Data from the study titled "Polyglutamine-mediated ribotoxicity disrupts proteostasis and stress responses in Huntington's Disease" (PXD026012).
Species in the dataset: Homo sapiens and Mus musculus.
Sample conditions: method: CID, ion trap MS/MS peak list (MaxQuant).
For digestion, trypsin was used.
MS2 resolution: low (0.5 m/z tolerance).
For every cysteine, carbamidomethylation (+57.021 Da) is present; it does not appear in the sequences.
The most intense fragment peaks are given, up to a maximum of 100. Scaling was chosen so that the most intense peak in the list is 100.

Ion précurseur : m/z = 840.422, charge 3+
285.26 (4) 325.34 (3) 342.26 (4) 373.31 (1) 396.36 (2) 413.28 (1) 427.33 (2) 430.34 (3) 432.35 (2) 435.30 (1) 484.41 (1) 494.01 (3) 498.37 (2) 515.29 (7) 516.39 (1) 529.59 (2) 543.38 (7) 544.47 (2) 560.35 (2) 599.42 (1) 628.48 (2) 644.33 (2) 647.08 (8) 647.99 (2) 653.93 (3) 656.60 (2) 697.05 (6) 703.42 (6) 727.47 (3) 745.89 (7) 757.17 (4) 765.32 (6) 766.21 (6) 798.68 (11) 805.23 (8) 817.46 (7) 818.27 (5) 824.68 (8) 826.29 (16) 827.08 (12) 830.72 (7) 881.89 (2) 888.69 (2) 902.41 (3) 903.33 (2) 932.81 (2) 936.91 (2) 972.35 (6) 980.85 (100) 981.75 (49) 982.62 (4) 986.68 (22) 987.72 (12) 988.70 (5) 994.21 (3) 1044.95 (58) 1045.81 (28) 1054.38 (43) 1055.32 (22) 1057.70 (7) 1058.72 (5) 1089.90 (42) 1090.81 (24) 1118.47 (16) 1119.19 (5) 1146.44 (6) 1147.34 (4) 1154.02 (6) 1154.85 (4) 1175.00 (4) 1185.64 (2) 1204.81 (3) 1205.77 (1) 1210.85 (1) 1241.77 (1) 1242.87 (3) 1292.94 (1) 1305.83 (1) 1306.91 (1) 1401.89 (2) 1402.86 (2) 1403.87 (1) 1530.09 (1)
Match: K[Carbamyl]GIAFPTSISVNNCVCHFSPLK - 0.25; alternatively [Carbamyl]-KGIAFPTSISVNNCVCHFSPLK - 0.10
Measured neutral mass: 2518.244 Da
What each peak is for the first candidate:
980.85	y17²⁺
1054.38	y18²⁺
1089.90	y19²⁺
342.26	b3
1044.95	y18-H2O²⁺
543.38	b5-NH3
544.47	b5-NH3 iso1